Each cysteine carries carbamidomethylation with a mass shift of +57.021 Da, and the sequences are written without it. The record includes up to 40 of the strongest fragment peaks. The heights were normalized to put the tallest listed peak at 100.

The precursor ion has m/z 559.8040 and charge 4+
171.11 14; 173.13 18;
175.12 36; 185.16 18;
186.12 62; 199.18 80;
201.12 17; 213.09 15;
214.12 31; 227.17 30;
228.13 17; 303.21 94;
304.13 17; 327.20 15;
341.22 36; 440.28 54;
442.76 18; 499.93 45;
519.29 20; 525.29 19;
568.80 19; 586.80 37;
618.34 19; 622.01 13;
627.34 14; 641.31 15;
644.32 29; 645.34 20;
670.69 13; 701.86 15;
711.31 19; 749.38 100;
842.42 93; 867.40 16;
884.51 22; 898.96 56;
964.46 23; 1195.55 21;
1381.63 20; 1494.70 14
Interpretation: IINVIGEPIDERGPVDTDKR
Confidence: 0.99
Mods: none
Chemical formula: C96H162N28O33
Theoretical neutral mass: 2235.1859 Da
Precursor mass error: +0.4 ppm
Observed mass: 2235.187 Da
Residues whose order the peaks leave open: G6-E7, P8-I9, E11-D16, T17-D18
Assigned peaks: 171.11 internal IG, 175.12 y1, 186.12 internal NV-CO, 199.18 a2, 214.12 internal NV, 227.17 b2, 228.13 internal IN, 303.21 y2, 327.20 internal INV, 341.22 b3, 499.93 y13^3+, 519.29 y4, 586.80 y10^2+, 644.32 y11^2+, 749.38 y13^2+, 842.42 y15^2+, 898.96 y16^2+

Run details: Sample from Pocillopora acuta. Pools of 10 larvae extracted with TFA and neutralised with Tris, reduced (TCEP), alkylated (chloroacetamide), trypsin-digested and C18-desalted. NanoLC on CSH C18 with a 45 min gradient, Q Exactive HF, positive ESI, Top20 DDA. Sample details: material: whole larvae (pool of 10); time: stage 4 settler. The peptides result from digestion with trypsin. Instrument used: Q Exactive HF. Fragmentation used: HCD.